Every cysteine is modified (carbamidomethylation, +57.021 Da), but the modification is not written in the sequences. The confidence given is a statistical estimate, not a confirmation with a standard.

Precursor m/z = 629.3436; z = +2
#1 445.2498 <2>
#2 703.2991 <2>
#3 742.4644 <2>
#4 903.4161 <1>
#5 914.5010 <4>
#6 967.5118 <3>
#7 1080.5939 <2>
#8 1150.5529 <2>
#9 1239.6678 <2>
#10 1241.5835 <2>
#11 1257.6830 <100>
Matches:
* K[+86.0368]EGDLLAAQAR | 0.40
Observed mass: 1256.673 Da
Fragment annotation:
y4 445.2498
y7 742.4644
y9 914.5010
p 1257.6830

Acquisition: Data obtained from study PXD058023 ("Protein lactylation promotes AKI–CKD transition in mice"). The sample was taken from Mus musculus. Sample conditions: material: kidney. The digestion used trypsin. Data were collected on timsTOF Pro. Fragments with a clear isotope pattern were recalculated as singly charged ions.